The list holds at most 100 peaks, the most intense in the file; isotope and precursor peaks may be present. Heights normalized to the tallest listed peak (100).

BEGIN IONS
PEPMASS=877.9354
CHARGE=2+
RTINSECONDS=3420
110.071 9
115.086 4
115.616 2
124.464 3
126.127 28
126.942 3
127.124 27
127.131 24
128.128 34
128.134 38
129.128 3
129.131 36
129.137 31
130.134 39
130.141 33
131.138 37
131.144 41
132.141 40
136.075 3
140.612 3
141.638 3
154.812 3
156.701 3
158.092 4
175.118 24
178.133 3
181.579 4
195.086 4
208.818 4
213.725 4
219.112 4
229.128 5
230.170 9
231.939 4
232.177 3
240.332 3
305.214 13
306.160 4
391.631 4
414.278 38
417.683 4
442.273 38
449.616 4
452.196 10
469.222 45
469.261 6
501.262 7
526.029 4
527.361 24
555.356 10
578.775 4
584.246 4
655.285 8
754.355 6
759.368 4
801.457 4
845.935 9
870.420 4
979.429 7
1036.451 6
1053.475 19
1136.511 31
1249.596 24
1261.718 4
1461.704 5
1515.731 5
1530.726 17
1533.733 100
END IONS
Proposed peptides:
  (tmtpro)-HIM(ox)GQNVADYMR 99%
PTMs: a TMTpro tag on the N-terminus and oxidation on M3
Elemental formula: C68[13C]7H120N20[15N]2O22S2
Theoretical neutral mass: 1753.8565 Da
Explained intensity: 76%
Cleavages seen: 9 of 11
Protein: Large ribosomal subunit protein uL18 (Rpl5, P47962)
Position in protein: 198-209
Measured neutral mass: 1753.856 Da
Order not fixed by the main ion series: G4-N6
Peak assignments: 175.118: y1; 306.160: y2; 469.222: y3; 584.246: y4; 655.285: y5; 754.355: y6; 1053.475: y9; 442.273: b1; 555.356: b2; 501.262: b6++; 158.092: y1-NH3; 452.196: y3-NH3; 979.429: y8-NH3; 1036.451: y9-NH3; 1136.511: y10-CH4SO; 1249.596: y11-CH4SO; 414.278: a1; 527.361: a2; 845.935: parent-CH4SO++; 110.071: Imm-H; 136.075: Imm-Y; 305.214: whole tag; 126.127: tag reporter; 127.124: tag reporter; 127.131: tag reporter; 128.128: tag reporter; 128.134: tag reporter; 129.128: tag reporter; 129.131: tag reporter; 129.137: tag reporter; 130.134: tag reporter; 130.141: tag reporter; 131.138: tag reporter; 131.144: tag reporter; 132.141: tag reporter

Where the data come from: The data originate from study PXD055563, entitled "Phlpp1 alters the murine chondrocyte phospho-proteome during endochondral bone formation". Sample origin: Mus musculus. Experimental condition: material: chondrocytes; extract: total protein (unenriched); fraction: 01. Protein digestion was performed with trypsin. Acquisition was done on Orbitrap Fusion Lumos.